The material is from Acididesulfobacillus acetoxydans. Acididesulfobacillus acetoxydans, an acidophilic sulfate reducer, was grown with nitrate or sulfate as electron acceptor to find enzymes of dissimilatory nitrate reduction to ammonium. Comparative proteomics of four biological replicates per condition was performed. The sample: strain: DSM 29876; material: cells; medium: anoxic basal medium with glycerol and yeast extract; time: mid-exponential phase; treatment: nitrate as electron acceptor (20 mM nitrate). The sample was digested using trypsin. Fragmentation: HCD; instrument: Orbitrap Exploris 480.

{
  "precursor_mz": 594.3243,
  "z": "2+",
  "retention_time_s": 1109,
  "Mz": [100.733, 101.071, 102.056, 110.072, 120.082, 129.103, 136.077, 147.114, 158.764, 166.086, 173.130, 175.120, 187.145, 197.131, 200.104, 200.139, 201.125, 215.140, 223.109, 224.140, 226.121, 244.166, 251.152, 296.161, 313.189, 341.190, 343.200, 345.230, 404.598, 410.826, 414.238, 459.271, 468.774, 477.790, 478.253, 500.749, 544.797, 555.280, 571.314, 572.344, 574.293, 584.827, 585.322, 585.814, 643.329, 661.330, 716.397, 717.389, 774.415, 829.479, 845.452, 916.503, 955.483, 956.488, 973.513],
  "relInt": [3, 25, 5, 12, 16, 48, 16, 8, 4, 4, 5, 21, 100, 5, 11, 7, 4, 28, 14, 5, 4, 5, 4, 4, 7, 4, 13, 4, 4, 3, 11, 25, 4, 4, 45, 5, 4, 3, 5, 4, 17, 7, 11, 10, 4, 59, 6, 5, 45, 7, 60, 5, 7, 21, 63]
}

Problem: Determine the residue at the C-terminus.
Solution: The residue is arginine (R).

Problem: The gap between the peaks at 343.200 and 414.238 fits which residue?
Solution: Here the gap is 71.038, a match for alanine (A) with its residue mass of 71.037.

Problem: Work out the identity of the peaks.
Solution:
m/z 101.071: imm(Q)
m/z 173.130: internal LS-CO
m/z 175.120: y1+
m/z 187.145: a2+
m/z 197.131: b2-H2O+
m/z 200.104: internal QA
m/z 201.125: internal LS
m/z 215.140: b2+
m/z 313.189: internal IQA
m/z 343.200: b3+
m/z 345.230: y3+
m/z 414.238: b4+
m/z 459.271: y4+
m/z 478.253: y9-H2O++
m/z 574.293: y5+
m/z 585.322: precursor-H2O++
m/z 585.814: precursor-NH3++
m/z 661.330: y6+
m/z 774.415: y7+
m/z 845.452: y8+
m/z 956.488: y9-NH3+
m/z 973.513: y9+

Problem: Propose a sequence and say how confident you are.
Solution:
- TIQALSDNGLR [99%]

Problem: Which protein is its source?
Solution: Cobalamin (Vitamin B12)-binding domain protein (DEACI_0101, A0A8S0W1L1), residues 160 to 170.

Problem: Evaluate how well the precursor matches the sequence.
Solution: The error is +2.9 ppm relative to the theoretical m/z of 594.3226.